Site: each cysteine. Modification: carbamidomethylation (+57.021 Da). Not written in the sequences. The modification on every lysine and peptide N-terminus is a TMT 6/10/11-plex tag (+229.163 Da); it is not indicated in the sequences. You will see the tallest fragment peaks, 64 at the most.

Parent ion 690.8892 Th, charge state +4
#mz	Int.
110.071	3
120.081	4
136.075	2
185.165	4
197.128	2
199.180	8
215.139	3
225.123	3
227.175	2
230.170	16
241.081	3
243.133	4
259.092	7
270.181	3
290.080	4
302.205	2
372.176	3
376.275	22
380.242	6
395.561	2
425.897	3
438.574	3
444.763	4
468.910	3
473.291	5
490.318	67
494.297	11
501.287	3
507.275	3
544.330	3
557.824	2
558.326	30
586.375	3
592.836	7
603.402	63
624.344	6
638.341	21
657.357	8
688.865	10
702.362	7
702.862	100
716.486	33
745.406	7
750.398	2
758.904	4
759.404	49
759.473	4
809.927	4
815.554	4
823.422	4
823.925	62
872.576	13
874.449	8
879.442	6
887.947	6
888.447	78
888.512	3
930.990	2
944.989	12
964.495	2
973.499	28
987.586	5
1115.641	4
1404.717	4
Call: KGDEVQCEIEELGVIINK (0.99)
Modified residues: only the fixed ones; Molecular formula: C112[13C]12H209N26[15N]3O38S; Calculated monoisotopic mass: 2759.5348 Da; Mass error: -2.6 ppm; Matched intensity: 86%; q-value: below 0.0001; Source protein: Oxaloacetate tautomerase Fahd2a, mitochondrial (Fahd2a, Q3TC72); Residues: 294-311; Measured neutral mass: 2759.528 Da
Ions assigned: 376.275 is y(1); 490.318 is y(2); 603.402 is y(3); 302.205 is y(3)^2+; 716.486 is y(4); 815.554 is y(5); 872.576 is y(6); 759.473 is b(3); 380.242 is b(3)^2+; 888.512 is b(4); 444.763 is b(4)^2+; 987.586 is b(5); 494.297 is b(5)^2+; 1115.641 is b(6); 558.326 is b(6)^2+; 638.341 is b(7)^2+; 1404.717 is b(8); 702.862 is b(8)^2+; 759.404 is b(9)^2+; 823.925 is b(10)^2+; 888.447 is b(11)^2+; 944.989 is b(12)^2+; 973.499 is b(13)^2+; 473.291 is y(2)-NH3; 586.375 is y(3)-NH3; 750.398 is b(9)-H2O^2+; 879.442 is b(11)-H2O^2+; 964.495 is b(13)-H2O^2+; 199.180 is int. II-CO; 215.139 is int. EI-CO; 225.123 is int. EI-H2O; 227.175 is int. II; 241.081 is int. EE-H2O; 243.133 is int. EI; 259.092 is int. EE; 270.181 is int. LGV; 290.080 is int. CE; 372.176 is int. EIE; 230.170 is intact tag

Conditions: Organism(s): Mus musculus. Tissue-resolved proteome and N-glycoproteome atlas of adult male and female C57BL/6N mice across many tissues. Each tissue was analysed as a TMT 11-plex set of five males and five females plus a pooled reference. Protein cleavage by trypsin. The peptide ions were fragmented by HCD; the mass spectrometer was Orbitrap Exploris 240.